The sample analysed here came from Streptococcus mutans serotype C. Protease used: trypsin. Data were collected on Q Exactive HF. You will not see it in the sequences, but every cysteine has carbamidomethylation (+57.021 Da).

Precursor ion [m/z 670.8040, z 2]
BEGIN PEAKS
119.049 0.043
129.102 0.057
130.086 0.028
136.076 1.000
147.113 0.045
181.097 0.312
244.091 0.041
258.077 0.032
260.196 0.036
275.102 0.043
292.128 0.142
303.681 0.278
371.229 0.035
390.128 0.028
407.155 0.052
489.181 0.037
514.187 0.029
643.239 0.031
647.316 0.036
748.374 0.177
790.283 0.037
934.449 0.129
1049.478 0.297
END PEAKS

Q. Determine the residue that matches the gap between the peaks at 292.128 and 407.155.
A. For a gap of 115.027, the match is aspartate (D), with residue mass 115.027.

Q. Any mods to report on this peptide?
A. No modifications to list.

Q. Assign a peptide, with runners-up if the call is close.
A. YQDWTEEEIK, almost certain

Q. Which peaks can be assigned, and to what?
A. immonium Y (136.076), y8 (1049.478), y6 (748.374), b2 (292.128), y7 (934.449), y1-H2O (129.102), b3 (407.155), y1 (147.113), b2-NH3 (275.102), int(QD) (244.091), int(TEEE) (489.181), y2 (260.196), y3-H2O (371.229), y1-NH3 (130.086), b3-NH3 (390.128)

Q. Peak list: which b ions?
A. b2 and b3.